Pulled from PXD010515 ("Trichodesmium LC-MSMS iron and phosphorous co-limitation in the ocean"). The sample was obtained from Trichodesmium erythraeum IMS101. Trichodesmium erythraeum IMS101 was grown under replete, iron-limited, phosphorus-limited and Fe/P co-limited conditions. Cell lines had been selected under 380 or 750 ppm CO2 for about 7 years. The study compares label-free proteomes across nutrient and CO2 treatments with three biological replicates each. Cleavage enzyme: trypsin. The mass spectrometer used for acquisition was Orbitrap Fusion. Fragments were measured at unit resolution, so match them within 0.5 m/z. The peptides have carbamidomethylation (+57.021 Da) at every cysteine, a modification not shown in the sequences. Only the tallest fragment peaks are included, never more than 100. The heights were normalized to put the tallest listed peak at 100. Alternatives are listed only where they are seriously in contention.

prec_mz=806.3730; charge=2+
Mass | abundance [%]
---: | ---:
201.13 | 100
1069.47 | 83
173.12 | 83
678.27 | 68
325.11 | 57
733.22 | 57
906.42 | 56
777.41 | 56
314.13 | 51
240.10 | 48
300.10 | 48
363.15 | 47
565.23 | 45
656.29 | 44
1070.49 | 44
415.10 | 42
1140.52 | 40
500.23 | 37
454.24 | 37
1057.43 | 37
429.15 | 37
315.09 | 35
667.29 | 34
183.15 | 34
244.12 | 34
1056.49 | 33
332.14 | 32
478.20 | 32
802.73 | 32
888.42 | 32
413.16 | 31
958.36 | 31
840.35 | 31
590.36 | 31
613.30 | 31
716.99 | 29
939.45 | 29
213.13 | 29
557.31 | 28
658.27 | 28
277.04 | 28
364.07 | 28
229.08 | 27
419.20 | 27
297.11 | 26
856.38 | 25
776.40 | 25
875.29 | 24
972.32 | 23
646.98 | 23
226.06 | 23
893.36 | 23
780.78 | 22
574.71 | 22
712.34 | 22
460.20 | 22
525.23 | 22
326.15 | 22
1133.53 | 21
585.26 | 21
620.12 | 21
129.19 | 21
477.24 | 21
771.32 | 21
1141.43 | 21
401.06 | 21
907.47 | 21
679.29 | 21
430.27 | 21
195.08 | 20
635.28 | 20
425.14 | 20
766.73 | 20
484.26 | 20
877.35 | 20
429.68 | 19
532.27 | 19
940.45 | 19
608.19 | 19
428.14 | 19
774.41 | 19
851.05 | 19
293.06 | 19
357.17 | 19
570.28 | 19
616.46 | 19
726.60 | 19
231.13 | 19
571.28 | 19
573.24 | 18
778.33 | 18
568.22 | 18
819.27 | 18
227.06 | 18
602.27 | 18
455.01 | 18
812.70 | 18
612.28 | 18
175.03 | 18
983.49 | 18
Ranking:
- EVNEAYEVLSDSEK (99%)
Error: +0.2 ppm; Explained intensity: 27%; Cleavages seen: 10 of 13; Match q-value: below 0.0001; Source protein: Heat shock protein DnaJ-like (Tery_4397, Q10WI9); Position in protein: 52-65; Order not shown by the fragments: E1-V2, S12-K14
Peak labels: 363.15 is y_3, 478.20 is y_4, 565.23 is y_5, 678.27 is y_6, 777.41 is y_7, 906.42 is y_8, 1069.47 is y_9, 1140.52 is y_10, 635.28 is y_11^2+, 229.08 is b_2, 460.20 is y_4-H2O, 325.11 is b_3-H2O, 525.23 is b_5-H2O, 201.13 is a_2, 679.29 is y_6 isotope, 778.33 is y_7 isotope, 907.47 is y_8 isotope, 1070.49 is y_9 isotope, 1141.43 is y_10 isotope